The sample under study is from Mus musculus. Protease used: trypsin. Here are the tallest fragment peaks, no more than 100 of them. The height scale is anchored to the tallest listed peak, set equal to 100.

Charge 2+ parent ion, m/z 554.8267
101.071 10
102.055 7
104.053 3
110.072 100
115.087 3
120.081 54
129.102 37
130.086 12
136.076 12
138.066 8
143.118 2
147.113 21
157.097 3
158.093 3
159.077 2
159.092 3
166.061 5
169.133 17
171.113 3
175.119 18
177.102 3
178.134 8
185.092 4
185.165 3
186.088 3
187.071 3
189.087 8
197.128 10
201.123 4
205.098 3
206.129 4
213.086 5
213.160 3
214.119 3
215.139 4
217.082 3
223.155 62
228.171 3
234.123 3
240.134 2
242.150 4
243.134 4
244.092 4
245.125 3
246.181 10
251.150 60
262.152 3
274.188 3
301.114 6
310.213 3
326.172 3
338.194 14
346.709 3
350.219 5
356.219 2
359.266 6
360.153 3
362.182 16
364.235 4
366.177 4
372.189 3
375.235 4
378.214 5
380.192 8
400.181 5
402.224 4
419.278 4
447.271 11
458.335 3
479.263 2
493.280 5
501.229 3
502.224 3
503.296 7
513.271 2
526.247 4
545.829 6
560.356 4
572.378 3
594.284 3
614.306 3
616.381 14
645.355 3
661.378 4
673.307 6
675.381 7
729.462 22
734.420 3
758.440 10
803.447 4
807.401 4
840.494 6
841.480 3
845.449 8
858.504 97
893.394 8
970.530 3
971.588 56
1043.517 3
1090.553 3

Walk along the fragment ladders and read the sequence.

The precursor's neutral mass is 1107.639 Da, given m/z 554.8267 and charge 2+.

y ladder from the C-terminus, baseline water + proton = 19.018:
y1 175.119: +156.101 = R
y2 262.152: +87.033 = S
y3 375.235: +113.083 = L/I
y4 503.296: +128.061 = Q
y5 616.381: +113.085 = L/I
y6 729.462: +113.081 = L/I
y7 858.504: +129.042 = E
y8 971.588: +113.084 = L/I
From: last y ion; to: whole peptide (MH+); difference: 137.06 = H

b ions, from the N-terminus, starting at a proton (1.007):
b2 251.150: +250.143 = a gap, perhaps H + L/I
b3 380.192: +129.042 = E
b4 493.280: +113.088 = L/I
b6 734.420: +241.140 = a gap, perhaps L/I + Q
What is left from the last b ion to MH+ less water: 356.22 = unidentified residues

The match is HLEILQLSR (calculated mass 1107.640 Da). Telling L from I takes more than these masses.

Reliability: firm
Explained peaks: 101.071 is imm. Q, 102.055 is imm. E, 110.072 is imm. H, 158.093 is y(1)-NH3+, 175.119 is y(1)+, 201.123 is internal LS, 215.139 is internal LE-CO, 223.155 is a(2)+, 242.150 is internal LQ, 243.134 is internal LE, 245.125 is y(2)-NH3+, 251.150 is b(2)+, 262.152 is y(2)+, 356.219 is internal LEI, 362.182 is b(3)-H2O+, 375.235 is y(3)+, 380.192 is b(3)+, 493.280 is b(4)+, 503.296 is y(4)+, 616.381 is y(5)+, 729.462 is y(6)+, 734.420 is b(6)+, 840.494 is y(7)-H2O+, 841.480 is y(7)-NH3+, 858.504 is y(7)+, 971.588 is y(8)+